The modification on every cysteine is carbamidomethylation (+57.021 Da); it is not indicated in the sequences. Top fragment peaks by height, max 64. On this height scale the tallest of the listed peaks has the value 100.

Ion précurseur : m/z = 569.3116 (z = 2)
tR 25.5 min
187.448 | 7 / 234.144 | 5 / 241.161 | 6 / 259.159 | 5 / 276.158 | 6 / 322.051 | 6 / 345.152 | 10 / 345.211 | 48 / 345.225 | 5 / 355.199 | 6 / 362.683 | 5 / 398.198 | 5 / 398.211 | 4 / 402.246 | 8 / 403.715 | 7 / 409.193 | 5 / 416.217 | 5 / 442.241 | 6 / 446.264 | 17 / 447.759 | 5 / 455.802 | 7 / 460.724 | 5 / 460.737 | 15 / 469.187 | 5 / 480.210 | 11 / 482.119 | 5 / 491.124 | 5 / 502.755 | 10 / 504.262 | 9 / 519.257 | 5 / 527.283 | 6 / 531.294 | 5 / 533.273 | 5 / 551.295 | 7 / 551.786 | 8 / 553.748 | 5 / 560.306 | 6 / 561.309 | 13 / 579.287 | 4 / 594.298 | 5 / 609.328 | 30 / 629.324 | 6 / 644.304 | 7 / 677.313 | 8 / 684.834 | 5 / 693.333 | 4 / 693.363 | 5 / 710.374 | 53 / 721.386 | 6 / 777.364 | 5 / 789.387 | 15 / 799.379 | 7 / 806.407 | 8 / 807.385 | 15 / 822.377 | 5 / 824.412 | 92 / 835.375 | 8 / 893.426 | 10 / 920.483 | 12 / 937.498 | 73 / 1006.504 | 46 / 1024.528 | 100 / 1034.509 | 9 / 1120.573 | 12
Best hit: ISLNTYTPTK
Conf.: very high
Molecular formula: C51H84N12O17
Calculated mass: 1136.6077 Da
Precursor error: +0.8 ppm
Cleavages seen: 7 of 9
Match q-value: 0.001
Protein match: Inositol hexakisphosphate and diphosphoinositol-pentakisphosphate kinase 2 (Ppip5k2, Q6ZQB6)
Protein positions: 1065-1074
Order not shown by the fragments: P8-K10
Assignments:
* 345.211 = y3
* 416.217 = SLNT internal
* 446.264 = y4
* 460.737 = y8-NH3++
* 480.210 = NTYT internal
* 504.262 = y9-NH3++
* 560.306 = prec-H2O++
* 609.328 = y5
* 693.333 = y6-NH3
* 710.374 = y6
* 806.407 = y7-H2O
* 807.385 = y7-NH3
* 824.412 = y7
* 920.483 = y8-NH3
* 937.498 = y8
* 1006.504 = y9-H2O
* 1024.528 = y9

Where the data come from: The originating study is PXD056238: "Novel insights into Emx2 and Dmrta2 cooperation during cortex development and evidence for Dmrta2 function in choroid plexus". Sample organism: Mus musculus. Proteins were subjected to digestion with trypsin. Measurements were performed with timsTOF Pro as the instrument.